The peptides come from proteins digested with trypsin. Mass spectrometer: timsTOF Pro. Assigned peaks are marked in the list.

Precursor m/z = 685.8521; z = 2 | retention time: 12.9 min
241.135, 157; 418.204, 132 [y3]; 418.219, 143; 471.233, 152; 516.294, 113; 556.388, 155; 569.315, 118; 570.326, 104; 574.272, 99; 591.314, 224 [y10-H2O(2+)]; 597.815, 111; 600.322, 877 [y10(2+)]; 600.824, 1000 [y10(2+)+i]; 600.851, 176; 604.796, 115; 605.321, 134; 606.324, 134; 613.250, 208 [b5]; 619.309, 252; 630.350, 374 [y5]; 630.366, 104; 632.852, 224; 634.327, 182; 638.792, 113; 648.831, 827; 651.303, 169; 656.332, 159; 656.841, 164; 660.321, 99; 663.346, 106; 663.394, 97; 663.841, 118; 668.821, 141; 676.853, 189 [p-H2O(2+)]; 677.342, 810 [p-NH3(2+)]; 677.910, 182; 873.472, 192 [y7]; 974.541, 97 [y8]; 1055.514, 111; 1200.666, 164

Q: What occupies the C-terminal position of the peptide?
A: It is arginine (R).

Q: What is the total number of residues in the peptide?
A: The peptide is 11 residues long.

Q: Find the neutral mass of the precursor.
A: Neutral mass: 1369.690 Da; formula: (m/z − 1.00728) × 2.

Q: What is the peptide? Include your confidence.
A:
1. [Carbamidomethyl]-NPQTDKLVNER (high)

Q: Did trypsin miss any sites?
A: Cleavage was missed after K6, for a total of 1.

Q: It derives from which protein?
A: Sodium/potassium-transporting ATPase subunit alpha-1 (ATP1A1, Q08DA1), residues 836 to 846 (not unique: other genes encoding it, 1).